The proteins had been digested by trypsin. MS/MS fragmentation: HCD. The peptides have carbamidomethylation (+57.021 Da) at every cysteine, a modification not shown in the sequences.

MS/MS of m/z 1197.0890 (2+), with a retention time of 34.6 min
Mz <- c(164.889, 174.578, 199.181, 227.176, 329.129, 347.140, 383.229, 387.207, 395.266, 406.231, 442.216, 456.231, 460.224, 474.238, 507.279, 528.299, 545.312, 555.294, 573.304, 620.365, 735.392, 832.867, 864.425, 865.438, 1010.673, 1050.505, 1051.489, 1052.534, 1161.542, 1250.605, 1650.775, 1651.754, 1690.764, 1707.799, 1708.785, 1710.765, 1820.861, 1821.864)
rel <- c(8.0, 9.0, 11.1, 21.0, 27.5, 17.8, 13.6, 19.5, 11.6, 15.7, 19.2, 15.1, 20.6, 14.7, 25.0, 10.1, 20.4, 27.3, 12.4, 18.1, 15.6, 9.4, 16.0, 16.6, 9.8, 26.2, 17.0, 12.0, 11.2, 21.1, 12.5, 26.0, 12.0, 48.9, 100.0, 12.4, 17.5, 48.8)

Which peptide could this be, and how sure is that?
{"LLCSVIGGTDQAQWEDITGTTK": 0.99}

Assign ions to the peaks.
406.231: y(4); 507.279: y(5); 620.365: y(6); 735.392: y(7); 864.425: y(8); 1050.505: y(9); 1650.775: y(15); 1707.799: y(16); 1820.861: y(17); 227.176: b(2); 387.207: b(3); 474.238: b(4); 573.304: b(5); 1161.542: y(10)-NH3; 1690.764: y(16)-NH3; 456.231: b(4)-H2O; 555.294: b(5)-H2O; 199.181: a(2); 545.312: a(5); 329.129: internal-CSV-H2O; 347.140: internal-CSV; 460.224: internal-LCSV

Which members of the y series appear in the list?
y4, y5, y6, y7, y8, y9, y15, y16 and y17.

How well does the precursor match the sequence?
theoretical_mz=1197.0863; error=+2.3 ppm.

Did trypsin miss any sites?
None were missed.

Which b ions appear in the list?
b2, b3, b4 and b5.